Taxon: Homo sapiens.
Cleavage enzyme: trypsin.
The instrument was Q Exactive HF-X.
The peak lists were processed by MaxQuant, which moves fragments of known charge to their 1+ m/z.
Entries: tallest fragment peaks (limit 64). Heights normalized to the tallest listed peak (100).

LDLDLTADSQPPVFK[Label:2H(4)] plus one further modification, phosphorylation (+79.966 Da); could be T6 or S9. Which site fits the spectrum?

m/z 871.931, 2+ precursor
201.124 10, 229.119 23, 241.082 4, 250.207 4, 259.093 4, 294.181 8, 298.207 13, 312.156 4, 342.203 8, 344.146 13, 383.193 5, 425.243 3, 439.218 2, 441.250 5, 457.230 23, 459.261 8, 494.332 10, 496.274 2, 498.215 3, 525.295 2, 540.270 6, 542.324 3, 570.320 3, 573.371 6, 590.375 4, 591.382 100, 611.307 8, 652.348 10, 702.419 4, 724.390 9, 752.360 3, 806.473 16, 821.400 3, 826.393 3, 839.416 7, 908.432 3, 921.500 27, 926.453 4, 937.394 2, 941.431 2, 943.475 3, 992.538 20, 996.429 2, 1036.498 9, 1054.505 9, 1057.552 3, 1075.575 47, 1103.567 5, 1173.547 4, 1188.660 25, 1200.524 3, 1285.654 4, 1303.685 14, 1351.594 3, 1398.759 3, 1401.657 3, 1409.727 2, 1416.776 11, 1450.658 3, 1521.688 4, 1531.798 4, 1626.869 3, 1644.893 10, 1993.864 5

T6 carries the modification: LDLDLT[Phospho]ADSQPPVFK[Label:2H(4)]. Compatible with y7 at 806.473, y8 at 921.500 and y9 at 992.538: T6. Not compatible: S9.

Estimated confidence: 99%
Labelled peaks:
201.12 → a2
229.12 → b2
294.18 → internal PPV
298.21 → y2
342.20 → b3
344.15 → internal DLD
439.22 → b4-H2O
441.25 → internal PPVF
457.23 → b4
494.33 → y4
542.32 → a5
570.32 → b5
591.38 → y5
652.35 → y12-H3PO4^2
702.42 → y6-NH3
724.39 → b7-H3PO4
806.47 → y7
839.42 → b8-H3PO4
921.50 → y8
926.45 → b9-H3PO4
937.39 → b8
992.54 → y9
1054.51 → b10-H3PO4
1075.58 → y10-H3PO4
1173.55 → y10
1188.66 → y11-H3PO4
1303.69 → y12-H3PO4
1401.66 → y12
1416.78 → y13-H3PO4
1531.80 → y14-H3PO4